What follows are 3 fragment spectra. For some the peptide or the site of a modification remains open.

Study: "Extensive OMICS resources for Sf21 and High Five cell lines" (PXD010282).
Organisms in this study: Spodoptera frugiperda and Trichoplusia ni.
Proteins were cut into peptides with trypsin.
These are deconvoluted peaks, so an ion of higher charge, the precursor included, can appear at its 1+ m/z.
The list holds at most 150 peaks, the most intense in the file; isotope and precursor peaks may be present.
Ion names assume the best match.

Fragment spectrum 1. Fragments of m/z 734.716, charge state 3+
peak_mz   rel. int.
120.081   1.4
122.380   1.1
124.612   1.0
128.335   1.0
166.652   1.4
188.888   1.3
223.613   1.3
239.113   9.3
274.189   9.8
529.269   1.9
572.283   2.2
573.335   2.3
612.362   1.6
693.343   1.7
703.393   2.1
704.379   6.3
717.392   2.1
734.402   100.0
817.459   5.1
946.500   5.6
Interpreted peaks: {"274.189": "y2", "573.335": "y5", "704.379": "y6", "817.459": "y7", "946.500": "y8", "239.113": "b2", "572.283": "b11++", "693.343": "b13++"}
Best candidate: THLAPHGDLNSLEIMALDVR
Reliability: 90%
Matched intensity: 27%
Species: Trichoplusia ni

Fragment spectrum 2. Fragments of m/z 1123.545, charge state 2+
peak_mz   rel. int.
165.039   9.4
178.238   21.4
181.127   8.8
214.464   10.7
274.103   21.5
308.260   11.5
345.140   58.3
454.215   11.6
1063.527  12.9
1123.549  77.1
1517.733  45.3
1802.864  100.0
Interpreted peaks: {"1063.527": "y11", "1517.733": "y15", "1802.864": "y18", "274.103": "b3", "345.140": "b4"}
Best candidate: SDAAVPSTPQQTSSVVAAEDASK
Reliability: 60%

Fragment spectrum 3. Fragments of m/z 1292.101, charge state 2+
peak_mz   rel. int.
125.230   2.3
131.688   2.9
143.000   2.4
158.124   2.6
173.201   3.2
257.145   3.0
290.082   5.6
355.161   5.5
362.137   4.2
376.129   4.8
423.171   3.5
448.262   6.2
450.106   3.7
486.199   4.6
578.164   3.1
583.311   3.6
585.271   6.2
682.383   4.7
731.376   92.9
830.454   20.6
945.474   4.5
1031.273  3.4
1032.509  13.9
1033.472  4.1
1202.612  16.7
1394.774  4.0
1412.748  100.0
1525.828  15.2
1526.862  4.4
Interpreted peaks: {"448.262": "y4", "731.376": "y7", "830.454": "y8", "945.474": "y9", "1032.509": "y10", "1202.612": "y12", "1412.748": "y14", "1525.828": "y15", "423.171": "b3", "290.082": "int(C(cam)E)", "355.161": "int(PGEA)", "376.129": "int(C(cam)QS)", "486.199": "int(PGEAM)", "583.311": "int(PLGLSD)", "585.271": "int(PGEAMV)"}
Best candidate: VYC(cam)EC(cam)QSMLPLGLSDVPGEAMVK
Reliability: 90%
Matched intensity: 86%
Species: Trichoplusia ni